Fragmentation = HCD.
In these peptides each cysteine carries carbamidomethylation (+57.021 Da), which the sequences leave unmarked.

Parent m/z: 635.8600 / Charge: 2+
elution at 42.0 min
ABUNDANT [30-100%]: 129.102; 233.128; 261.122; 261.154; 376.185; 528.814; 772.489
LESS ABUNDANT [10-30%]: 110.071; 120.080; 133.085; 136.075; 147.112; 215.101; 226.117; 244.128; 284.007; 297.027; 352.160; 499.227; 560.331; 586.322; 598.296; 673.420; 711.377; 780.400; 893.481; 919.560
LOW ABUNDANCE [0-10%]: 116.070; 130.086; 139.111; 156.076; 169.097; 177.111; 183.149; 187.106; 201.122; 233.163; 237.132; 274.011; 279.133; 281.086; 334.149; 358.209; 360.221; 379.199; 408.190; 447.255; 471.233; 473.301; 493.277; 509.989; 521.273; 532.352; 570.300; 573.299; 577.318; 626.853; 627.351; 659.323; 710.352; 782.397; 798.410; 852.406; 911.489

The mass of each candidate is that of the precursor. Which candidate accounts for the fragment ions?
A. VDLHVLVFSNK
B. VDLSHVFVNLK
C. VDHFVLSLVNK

C fits best.

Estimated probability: 99%
Marked peaks:
imm(H): 110.07
imm(F): 120.08
y1-H2O: 129.10
y1-NH3: 130.09
y1: 147.11
a2: 187.11
internal-LS: 201.12
b2: 215.10
y2-NH3: 244.13
y2: 261.15
b3-H2O: 334.15
b3: 352.16
y3: 360.22
internal-FVLS: 447.26
a4: 471.23
y4: 473.30
b4: 499.23
y9²⁺: 528.81
y5: 560.33
a5: 570.30
y10-H2O²⁺: 577.32
y10²⁺: 586.32
b5: 598.30
prec-H2O²⁺: 626.85
prec-NH3²⁺: 627.35
y6: 673.42
b6: 711.38
y7: 772.49
b7-H2O: 780.40
b7: 798.41
b8-H2O: 893.48
b8: 911.49
y8: 919.56